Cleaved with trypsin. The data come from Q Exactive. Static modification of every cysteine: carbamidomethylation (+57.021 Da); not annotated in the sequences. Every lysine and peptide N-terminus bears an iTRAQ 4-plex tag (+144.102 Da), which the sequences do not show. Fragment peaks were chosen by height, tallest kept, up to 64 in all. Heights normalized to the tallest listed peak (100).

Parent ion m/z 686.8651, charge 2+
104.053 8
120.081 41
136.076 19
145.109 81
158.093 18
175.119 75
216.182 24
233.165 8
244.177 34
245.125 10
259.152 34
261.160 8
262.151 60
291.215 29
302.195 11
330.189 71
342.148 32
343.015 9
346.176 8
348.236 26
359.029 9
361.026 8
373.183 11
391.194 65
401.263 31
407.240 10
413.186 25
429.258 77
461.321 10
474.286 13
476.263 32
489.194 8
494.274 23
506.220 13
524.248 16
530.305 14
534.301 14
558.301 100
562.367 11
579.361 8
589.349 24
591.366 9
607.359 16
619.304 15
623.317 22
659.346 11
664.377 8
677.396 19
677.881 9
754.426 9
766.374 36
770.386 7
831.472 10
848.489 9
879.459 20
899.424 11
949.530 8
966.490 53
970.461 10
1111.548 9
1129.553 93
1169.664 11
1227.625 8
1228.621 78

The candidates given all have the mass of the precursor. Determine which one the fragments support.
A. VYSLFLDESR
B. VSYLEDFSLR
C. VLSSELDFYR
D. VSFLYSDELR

The answer is A, VYSLFLDESR.

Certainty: 99%
Annotated peaks: 120.081: F immonium, 136.076: Y immonium, 145.109: whole tag, 158.093: y1-NH3, 175.119: y1, 216.182: a1, 233.165: internal-LF-CO, 244.177: b1, 245.125: y2-NH3, 261.160: internal-LF, 262.151: y2, 373.183: y3-H2O, 391.194: y3, 407.240: b2, 476.263: b3-H2O, 489.194: y4-NH3, 494.274: b3, 506.220: y4, 579.361: a4, 589.349: b4-H2O, 607.359: b4, 619.304: y5, 754.426: b5, 766.374: y6, 879.459: y7, 966.490: y8, 1111.548: y9-H2O, 1129.553: y9